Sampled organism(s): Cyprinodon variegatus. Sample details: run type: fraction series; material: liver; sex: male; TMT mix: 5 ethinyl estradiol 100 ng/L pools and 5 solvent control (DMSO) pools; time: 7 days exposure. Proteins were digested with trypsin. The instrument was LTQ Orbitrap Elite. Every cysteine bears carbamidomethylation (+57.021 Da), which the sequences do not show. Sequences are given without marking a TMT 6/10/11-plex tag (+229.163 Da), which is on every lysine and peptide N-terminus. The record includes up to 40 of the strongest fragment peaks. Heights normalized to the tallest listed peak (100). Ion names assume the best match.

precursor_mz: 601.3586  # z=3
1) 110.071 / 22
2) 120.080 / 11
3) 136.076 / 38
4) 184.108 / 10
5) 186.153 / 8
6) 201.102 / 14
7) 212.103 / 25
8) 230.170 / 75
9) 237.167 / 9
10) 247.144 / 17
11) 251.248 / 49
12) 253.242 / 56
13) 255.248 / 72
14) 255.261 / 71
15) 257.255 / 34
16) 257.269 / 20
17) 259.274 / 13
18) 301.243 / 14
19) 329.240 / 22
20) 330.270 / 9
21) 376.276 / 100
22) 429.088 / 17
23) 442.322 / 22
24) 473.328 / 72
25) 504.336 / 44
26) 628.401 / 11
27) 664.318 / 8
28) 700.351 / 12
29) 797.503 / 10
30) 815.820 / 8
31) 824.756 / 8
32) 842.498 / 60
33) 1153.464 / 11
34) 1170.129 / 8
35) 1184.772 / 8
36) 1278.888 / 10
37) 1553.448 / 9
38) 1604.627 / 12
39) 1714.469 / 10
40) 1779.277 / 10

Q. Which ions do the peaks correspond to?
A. y1 = 376.276; tag ion = 230.170; y2 = 473.328; b5 = 842.498; immonium Y = 136.076; b1 = 329.240; b2 = 442.322; a1 = 301.243; b3 = 628.401; y5 = 797.503; y2^2 = 237.167

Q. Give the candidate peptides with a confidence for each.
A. VIWVDYPNLPK
Posterior probability: 99%

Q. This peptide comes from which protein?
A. Pyruvate kinase (A0A3Q2CNI3), residues 168 to 178 (shared; other genes: 1).

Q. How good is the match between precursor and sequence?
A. The m/z should be 601.3587 in theory, so the error is -0.2 ppm.